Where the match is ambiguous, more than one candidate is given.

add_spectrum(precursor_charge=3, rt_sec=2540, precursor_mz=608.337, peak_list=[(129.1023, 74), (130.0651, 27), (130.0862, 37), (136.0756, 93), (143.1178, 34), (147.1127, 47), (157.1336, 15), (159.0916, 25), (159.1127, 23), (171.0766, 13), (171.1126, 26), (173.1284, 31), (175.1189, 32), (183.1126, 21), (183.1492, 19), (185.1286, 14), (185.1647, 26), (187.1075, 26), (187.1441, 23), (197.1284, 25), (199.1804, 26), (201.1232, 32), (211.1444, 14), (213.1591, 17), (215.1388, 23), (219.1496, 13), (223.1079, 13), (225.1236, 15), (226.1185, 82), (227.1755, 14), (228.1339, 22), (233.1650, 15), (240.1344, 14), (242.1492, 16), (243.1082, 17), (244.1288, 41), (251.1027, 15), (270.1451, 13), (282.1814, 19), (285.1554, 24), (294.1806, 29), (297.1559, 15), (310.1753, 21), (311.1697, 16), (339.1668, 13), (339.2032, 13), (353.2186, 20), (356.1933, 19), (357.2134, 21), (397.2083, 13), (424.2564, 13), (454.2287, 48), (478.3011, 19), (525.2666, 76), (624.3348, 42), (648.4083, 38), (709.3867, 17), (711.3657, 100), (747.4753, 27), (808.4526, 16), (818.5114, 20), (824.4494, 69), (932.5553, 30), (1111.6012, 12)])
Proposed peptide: GSVLLNGASTVLSVAGSYK
Match confidence: almost certain
Modified residues: none
Calculated monoisotopic mass: 1821.9836 Da
Explained intensity: 66%
Precursor neutral mass: 1821.989 Da
Order not shown by the fragments: G1-V3, L5-A8, S9-V11
Assigned peaks: {"y1-H2O+": 129.10, "y1-NH3+": 130.09, "immonium Y": 136.08, "internal VA-CO": 143.12, "y1+": 147.11, "internal SV-CO": 159.11, "internal VA": 171.11, "internal TV-CO": 173.13, "internal TV-H2O": 183.11, "internal VL-CO": 185.16, "internal SV": 187.11, "internal LL-CO": 199.18, "internal TV": 201.12, "internal VL": 213.16, "internal SY-CO": 223.11, "b3-H2O+": 226.12, "internal LL": 227.18, "internal LN": 228.13, "internal NGA": 243.11, "b3+": 244.13, "internal SY": 251.10, "internal LNG": 285.16, "y2+": 310.18, "b4-H2O+": 339.20, "internal LNGA": 356.19, "b4+": 357.21, "y3+": 397.21, "y4+": 454.23, "y5+": 525.27, "y6+": 624.33, "y7+": 711.37, "y8+": 824.45, "y11+": 1111.60}

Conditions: Peptides were produced with trypsin as the protease. Fragmentation: HCD; instrument: Q Exactive.